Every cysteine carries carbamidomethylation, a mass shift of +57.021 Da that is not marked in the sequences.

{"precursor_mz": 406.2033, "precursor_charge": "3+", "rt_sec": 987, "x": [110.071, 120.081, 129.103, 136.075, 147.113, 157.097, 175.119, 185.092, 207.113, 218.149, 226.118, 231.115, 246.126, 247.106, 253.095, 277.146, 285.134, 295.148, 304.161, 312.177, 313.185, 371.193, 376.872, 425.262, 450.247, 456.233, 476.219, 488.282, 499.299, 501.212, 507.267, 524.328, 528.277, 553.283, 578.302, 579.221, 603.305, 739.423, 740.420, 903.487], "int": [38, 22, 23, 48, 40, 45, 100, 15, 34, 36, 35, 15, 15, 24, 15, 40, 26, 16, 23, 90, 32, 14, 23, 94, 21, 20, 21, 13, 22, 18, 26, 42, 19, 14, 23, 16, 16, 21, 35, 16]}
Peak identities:
* 147.113 = y1+ +K
* 218.149 = y2+ +A
* 488.282 = y5+ +GNV
* 603.305 = y6+ +D
* 501.212 = b4+
* 129.103 = y1-H2O+
* 231.115 = b2-H2O+
* 110.071 = imm. H
* 120.081 = imm. F
Interpretation: TFHDLDGNVAK [firm, 99%]
Chemical formula: C53H81N15O18
Theoretical neutral mass: 1215.5884 Da
Precursor mass error: -0.3 ppm
Bond coverage: 5 of 10
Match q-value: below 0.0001
Species: Bos taurus

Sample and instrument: Sample: Bos taurus. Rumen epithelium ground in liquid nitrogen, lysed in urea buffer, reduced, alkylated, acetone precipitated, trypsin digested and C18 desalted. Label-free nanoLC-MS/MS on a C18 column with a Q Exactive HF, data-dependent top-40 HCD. The sample: strain: Holstein; material: rumen epithelium. The protein sample was treated with trypsin for digestion. Instrument = Q Exactive HF; fragmentation = HCD.